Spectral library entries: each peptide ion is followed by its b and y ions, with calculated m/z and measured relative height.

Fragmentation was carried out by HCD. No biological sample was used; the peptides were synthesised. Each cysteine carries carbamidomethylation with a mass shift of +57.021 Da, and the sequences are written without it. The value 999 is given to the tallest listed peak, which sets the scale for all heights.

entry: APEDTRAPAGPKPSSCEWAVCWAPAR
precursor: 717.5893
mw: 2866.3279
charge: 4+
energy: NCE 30
mz_array: [169.097, 175.119, 246.156, 298.140, 300.666, 343.209, 380.682, 413.167, 414.246, 430.216, 532.262, 541.591, 558.774, 584.605, 596.309, 600.325, 623.295, 646.632, 670.315, 731.868, 741.353, 760.356, 811.883, 838.405, 859.424, 876.404, 909.442, 930.461, 966.464, 969.444, 1004.963, 1054.497, 1116.541, 1134.512, 1191.612]
intensity_array: [60, 90, 20, 10, 20, 460, 180, 40, 480, 40, 20, 40, 10, 100, 30, 719, 30, 190, 200, 30, 150, 999, 90, 20, 509, 839, 130, 270, 70, 140, 330, 120, 30, 50, 50]
annotation: ["b2", "y1", "y2", "b3", "y5++", "y3", "y6++", "b4", "y4", "y7++", "b11++", "b16+++", "y9++", "b17+++", "b12++", "y5", "y10++", "b18+++", "b6", "b15++", "b7", "y6", "b16++", "b8", "y7", "b17++", "b9", "y8", "b10", "b18++", "b19++", "b20++", "y9", "b21++", "b12"]

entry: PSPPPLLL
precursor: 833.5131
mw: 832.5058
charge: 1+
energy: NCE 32
mz_array: [185.092, 245.186, 282.145, 379.198, 455.323, 552.376, 649.428, 702.419, 736.460]
intensity_array: [10, 20, 20, 20, 60, 400, 999, 40, 30]
annotation: ["b2", "y2", "b3", "b4", "y4", "y5", "y6", "b7", "y7"]

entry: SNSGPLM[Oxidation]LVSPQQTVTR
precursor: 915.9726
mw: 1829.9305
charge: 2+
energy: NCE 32
mz_array: [175.119, 202.082, 276.167, 289.114, 346.136, 375.235, 476.283, 556.273, 604.341, 638.340, 703.308, 732.400, 743.408, 771.919, 816.392, 829.453, 872.457, 915.460, 916.485, 1015.553, 1128.637, 1275.673, 1388.757, 1485.809]
intensity_array: [60, 40, 60, 10, 10, 30, 60, 20, 40, 10, 30, 30, 50, 20, 20, 470, 20, 120, 999, 440, 360, 100, 20, 20]
annotation: ["y1", "b2", "y2", "b3", "b4", "y3", "y4", "b6", "y5", "y11++", "b7", "y6", "y13++", "y14++", "b8", "y7", "y16++", "b9", "y8", "y9", "y10", "y11", "y12", "y13"]

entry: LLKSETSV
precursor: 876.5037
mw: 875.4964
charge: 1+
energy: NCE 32
mz_array: [205.118, 227.175, 306.166, 355.270, 442.302, 522.241, 571.345, 650.336, 672.393, 759.425, 763.420]
intensity_array: [50, 190, 100, 250, 659, 50, 500, 999, 430, 320, 160]
annotation: ["y2", "b2", "y3", "b3", "b4", "y5", "b5", "y6", "b6", "b7", "y7"]

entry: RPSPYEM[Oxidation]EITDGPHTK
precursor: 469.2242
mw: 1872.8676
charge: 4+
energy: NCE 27
mz_array: [147.113, 219.627, 241.640, 248.160, 254.161, 270.150, 301.158, 327.664, 341.193, 365.680, 378.188, 382.182, 385.219, 425.196, 434.730, 438.246, 439.197, 482.272, 499.251, 503.719, 511.901, 539.294, 540.912, 572.769, 573.263, 601.309, 610.784, 637.290, 654.321, 718.822, 730.352, 755.368, 767.348, 868.452, 877.387, 997.495, 1006.430]
intensity_array: [80, 80, 30, 140, 829, 340, 40, 60, 659, 140, 390, 170, 60, 60, 260, 160, 150, 80, 180, 90, 50, 490, 30, 450, 210, 999, 10, 200, 330, 80, 529, 879, 20, 190, 80, 90, 60]
annotation: ["y1", "b4++", "y4++", "y2", "b2", "y5++", "b5++", "y6++", "b3", "b6++", "y7++", "y10+++", "y3", "y11+++", "y8++", "b4", "b7++", "y4", "y9++", "b8++", "y13+++", "y5", "y14+++", "y10++", "y15+++", "b5", "b10++", "y11++", "y6", "y12++", "b6", "y7", "y13++", "y8", "b7", "y9", "b8"]

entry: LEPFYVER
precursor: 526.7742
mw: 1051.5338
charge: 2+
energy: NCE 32
mz_array: [175.119, 243.134, 304.162, 357.184, 403.230, 405.711, 566.293, 713.362, 810.414, 939.457]
intensity_array: [90, 250, 40, 10, 140, 909, 639, 450, 999, 20]
annotation: ["y1", "b2", "y2", "y5++", "y3", "y6++", "y4", "y5", "y6", "y7"]

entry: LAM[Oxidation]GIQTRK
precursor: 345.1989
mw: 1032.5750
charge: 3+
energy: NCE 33
mz_array: [147.113, 185.128, 266.664, 303.214, 323.206, 332.164, 351.716, 404.262, 425.234, 460.753, 532.320, 645.404, 702.426]
intensity_array: [130, 90, 20, 70, 40, 30, 130, 210, 100, 30, 679, 170, 999]
annotation: ["y1", "b2", "y4++", "y2", "y5++", "b3", "y6++", "y3", "y7++", "y8++", "y4", "y5", "y6"]

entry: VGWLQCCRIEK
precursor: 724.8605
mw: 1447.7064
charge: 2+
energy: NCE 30
mz_array: [147.113, 157.097, 276.155, 343.176, 389.239, 433.205, 456.261, 497.234, 530.744, 545.341, 553.776, 584.319, 646.816, 651.808, 675.326, 705.371, 865.402, 993.460, 1060.482, 1106.545, 1173.566, 1292.624, 1302.608]
intensity_array: [230, 30, 140, 779, 30, 30, 170, 150, 90, 120, 509, 40, 719, 140, 799, 180, 729, 999, 130, 559, 150, 40, 230]
annotation: ["y1", "b2", "y2", "b3", "y3", "y6++", "b4", "y7++", "b8++", "y4", "y8++", "b5", "y9++", "b10++", "y10++", "y5", "y6", "y7", "b8", "y8", "b9", "y9", "b10"]